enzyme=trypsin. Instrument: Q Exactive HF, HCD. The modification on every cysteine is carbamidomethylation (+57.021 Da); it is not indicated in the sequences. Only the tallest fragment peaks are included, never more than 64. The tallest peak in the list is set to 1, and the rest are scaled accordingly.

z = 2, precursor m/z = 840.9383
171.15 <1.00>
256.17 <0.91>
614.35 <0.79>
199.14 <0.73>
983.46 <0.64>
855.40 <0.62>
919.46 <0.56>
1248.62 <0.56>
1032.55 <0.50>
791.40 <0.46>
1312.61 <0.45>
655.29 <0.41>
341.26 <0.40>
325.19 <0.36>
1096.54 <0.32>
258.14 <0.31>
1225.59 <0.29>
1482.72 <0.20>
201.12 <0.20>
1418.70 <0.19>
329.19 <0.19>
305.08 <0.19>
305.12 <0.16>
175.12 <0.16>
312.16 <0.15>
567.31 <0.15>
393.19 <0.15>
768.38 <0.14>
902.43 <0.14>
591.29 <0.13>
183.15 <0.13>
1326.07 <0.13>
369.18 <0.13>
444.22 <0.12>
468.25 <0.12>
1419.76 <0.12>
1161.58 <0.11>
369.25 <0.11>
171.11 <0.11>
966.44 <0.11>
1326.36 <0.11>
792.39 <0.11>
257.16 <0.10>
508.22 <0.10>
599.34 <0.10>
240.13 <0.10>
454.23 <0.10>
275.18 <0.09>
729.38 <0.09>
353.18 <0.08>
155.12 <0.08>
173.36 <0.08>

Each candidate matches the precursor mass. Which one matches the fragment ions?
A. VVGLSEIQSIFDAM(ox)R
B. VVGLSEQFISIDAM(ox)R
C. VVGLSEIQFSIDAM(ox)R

VVGLSEIQSIFDAM(ox)R, labeled A. How many b and y ions match? 15 for A, 11 for B and 13 for C.

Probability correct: 0.99
Fragment matches:
175.12 y1
393.19 y3
508.22 y4
655.29 y5
768.38 y6
855.40 y7
983.46 y8
1096.54 y9
1225.59 y10
1312.61 y11
1482.72 y13
791.40 y14^2+
199.14 b2
256.17 b3
369.25 b4
329.19 y3-CH4SO
444.22 y4-CH4SO
591.29 y5-CH4SO
919.46 y8-CH4SO
966.44 y8-NH3
1032.55 y9-CH4SO
1248.62 y11-CH4SO
567.31 b6-H2O
171.15 a2
341.26 a4
171.11 internal GL
201.12 internal LS
240.13 internal GLS-H2O
258.14 internal GLS